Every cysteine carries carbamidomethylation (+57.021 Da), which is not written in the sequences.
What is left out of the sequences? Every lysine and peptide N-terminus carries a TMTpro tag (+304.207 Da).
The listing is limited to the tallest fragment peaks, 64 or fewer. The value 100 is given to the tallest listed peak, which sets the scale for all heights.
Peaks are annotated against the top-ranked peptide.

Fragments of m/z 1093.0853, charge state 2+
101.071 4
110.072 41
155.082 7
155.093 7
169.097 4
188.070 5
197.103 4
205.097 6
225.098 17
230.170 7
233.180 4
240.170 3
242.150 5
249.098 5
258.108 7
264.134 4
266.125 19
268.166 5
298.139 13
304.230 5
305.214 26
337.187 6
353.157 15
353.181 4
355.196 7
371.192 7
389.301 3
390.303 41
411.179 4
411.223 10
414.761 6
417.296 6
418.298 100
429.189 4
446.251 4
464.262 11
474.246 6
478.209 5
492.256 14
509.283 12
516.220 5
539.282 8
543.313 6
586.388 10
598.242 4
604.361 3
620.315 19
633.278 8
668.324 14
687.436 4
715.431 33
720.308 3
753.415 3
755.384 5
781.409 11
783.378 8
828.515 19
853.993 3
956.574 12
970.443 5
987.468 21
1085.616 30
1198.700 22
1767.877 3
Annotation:
ion	m/z
y1	205.097
y4	633.278
y5	720.308
y8	987.468
y15	1767.877
b1	418.298
b3	586.388
b4	715.431
b5	828.515
b6	956.574
b7	1085.616
b8	1198.700
y3-H2O	478.209
y8-NH3	970.443
a1	390.303
a4	687.436
internal-PG	155.082
internal-PA	169.097
internal-SH-CO	197.103
internal-SH	225.098
internal-LQ	242.150
internal-QE	258.108
internal-HQ	266.125
internal-LPG	268.166
internal-PAE	298.139
internal-SHQ	353.157
internal-ELQ-H2O	353.181
internal-PGLS	355.196
internal-ELQ	371.192
internal-PAEL	411.223
internal-HQY	429.189
internal-PGLSH	492.256
internal-SHQY	516.220
internal-PAELQ	539.282
internal-PGLSHQ	620.315
internal-PAELQE	668.324
imm. Q	101.071
imm. H	110.072
tag ion	305.214
Rank 1: LPAELQELPGLSHQYW, secure
Formula: C96[13C]7H154N22[15N]2O28; Calculated monoisotopic mass: 2184.1540 Da; Cleavages seen: 10 of 15; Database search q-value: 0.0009; Protein match: DNA repair nuclease/redox regulator APEX1 (APEX1, P27695); Cleavage: one end was not made by the enzyme; Residues the ladder does not order: P2-A3, P9-L11, H13-Y15

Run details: The biological source of the sample is Homo sapiens. Sample conditions: strain: PC3; fraction: 12. The protease used was trypsin. Measured on Q Exactive (HCD).